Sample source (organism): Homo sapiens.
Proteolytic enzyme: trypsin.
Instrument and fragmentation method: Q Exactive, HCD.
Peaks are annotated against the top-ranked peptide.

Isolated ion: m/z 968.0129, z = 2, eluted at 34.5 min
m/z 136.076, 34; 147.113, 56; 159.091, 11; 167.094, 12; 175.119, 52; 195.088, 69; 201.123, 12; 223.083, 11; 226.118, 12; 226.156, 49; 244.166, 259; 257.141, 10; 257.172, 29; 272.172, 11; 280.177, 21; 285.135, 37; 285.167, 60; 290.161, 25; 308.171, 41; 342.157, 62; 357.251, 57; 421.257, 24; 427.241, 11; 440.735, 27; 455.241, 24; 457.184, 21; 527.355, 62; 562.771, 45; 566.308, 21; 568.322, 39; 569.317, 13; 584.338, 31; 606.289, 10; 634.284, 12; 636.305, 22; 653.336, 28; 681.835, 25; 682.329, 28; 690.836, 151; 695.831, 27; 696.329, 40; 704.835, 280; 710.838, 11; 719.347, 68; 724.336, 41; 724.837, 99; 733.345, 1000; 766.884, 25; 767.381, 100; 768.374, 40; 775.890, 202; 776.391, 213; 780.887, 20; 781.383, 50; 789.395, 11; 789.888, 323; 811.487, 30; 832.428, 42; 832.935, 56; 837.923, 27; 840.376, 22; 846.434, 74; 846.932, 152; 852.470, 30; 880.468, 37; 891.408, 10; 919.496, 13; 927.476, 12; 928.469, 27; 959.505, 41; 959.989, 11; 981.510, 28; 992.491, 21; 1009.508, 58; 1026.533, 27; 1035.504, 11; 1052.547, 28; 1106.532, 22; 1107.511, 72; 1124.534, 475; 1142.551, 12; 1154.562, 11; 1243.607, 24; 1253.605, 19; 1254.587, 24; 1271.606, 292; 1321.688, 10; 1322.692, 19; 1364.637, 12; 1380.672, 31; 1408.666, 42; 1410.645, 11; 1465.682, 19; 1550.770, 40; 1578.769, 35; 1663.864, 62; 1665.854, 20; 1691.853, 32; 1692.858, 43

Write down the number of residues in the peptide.
Residues: 18.

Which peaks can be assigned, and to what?
147.11 is y1 +K, 244.17 is y2 +P, 357.25 is y3 +L, 527.36 is y5 +GL, 811.49 is y7 +FH, 285.17 is b3 +RGA, 566.31 is b6 +PPS, 653.34 is b7 +S, 767.38 is b8 +N, 880.47 is b9 +I, 440.74 is b9²⁺, 1009.51 is b10 +E, 1124.53 is b11 +D, 562.77 is b11²⁺, 1271.61 is b12 +F, 636.31 is b12²⁺, 1408.67 is b13 +H, 704.84 is b13²⁺, 1465.68 is b14 +G, 733.35 is b14²⁺, 1578.77 is b15 +L, 789.89 is b15²⁺, 1691.85 is b16 +L, 846.43 is b16²⁺, 226.16 is y2-H2O, 1106.53 is b11-H2O, 1107.51 is b11-NH3, 1254.59 is b12-NH3, 695.83 is b13-H2O²⁺, 724.34 is b14-H2O²⁺, 724.84 is b14-NH3²⁺, 780.89 is b15-H2O²⁺, 837.92 is b16-NH3²⁺, 257.17 is a3, 852.47 is a9, 981.51 is a10, 1243.61 is a12, 1380.67 is a13, 1550.77 is a15, 1663.86 is a16, 959.51 is precursor-NH3²⁺, 167.09 is internal HG-CO, 195.09 is internal HG, 226.12 is internal GAP, 257.14 is internal FH-CO, 285.14 is internal FH, 308.17 is internal HGL, 342.16 is internal FHG, 421.26 is internal HGLL, 455.24 is internal FHGL, 457.18 is internal DFHG, 696.33 is b13-H2O²⁺ iso1, 1692.86 is b16 iso1

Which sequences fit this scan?
* RGAPPSSNIEDFHGLLPK [0.99]

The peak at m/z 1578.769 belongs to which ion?
m/z 1578.769 corresponds to b15, i.e. the first 15 residues (RGAPPSSNIEDFHGL), charge 1+.